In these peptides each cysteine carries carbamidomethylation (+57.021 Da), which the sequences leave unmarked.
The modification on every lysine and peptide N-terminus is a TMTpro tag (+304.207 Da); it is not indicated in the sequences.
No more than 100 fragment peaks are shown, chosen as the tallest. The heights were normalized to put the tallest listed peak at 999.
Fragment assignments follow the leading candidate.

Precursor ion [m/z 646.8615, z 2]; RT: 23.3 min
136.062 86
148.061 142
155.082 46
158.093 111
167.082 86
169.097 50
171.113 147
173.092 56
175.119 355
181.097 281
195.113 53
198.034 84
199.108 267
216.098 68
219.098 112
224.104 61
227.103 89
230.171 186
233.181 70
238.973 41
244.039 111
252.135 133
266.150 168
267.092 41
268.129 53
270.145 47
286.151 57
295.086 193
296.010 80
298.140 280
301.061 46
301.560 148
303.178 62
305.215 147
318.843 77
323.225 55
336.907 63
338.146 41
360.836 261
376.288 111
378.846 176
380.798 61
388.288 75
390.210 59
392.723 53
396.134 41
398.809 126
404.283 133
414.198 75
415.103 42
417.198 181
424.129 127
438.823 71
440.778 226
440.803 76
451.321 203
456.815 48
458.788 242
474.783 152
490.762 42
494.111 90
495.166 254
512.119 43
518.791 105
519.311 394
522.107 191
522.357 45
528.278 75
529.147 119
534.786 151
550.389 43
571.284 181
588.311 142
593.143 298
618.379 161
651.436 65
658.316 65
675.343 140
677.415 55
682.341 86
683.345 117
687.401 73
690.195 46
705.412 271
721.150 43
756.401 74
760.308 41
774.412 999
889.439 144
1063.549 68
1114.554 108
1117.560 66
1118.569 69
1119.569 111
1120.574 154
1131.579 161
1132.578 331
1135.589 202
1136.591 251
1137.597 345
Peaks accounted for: 175.12 y1 +R, 303.18 y2 +Q, 390.21 y3 +S, 588.31 y5 +PT, 675.34 y6 +S, 774.41 y7 +V, 889.44 y8 +D, 404.28 b1 +V, 519.31 b2 +D, 618.38 b3 +V, 705.41 b4 +S, 158.09 y1-NH3, 286.15 y2-NH3, 571.28 y5-NH3, 658.32 y6-NH3, 756.40 y7-H2O, 687.40 b4-H2O, 376.29 a1, 677.42 a4, 414.20 int. PTSQ, 305.22 intact tag
Possible sequences:
1) VDVSPTSQR (confidence 0.99)
Error: +2.1 ppm
Matched intensity: 29%

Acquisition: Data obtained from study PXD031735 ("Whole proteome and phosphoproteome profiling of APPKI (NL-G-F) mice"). This one is from Mus musculus. Experimental condition: material: brain. Cleaved with trypsin. MS instrument: Q Exactive HF | fragmentation: HCD.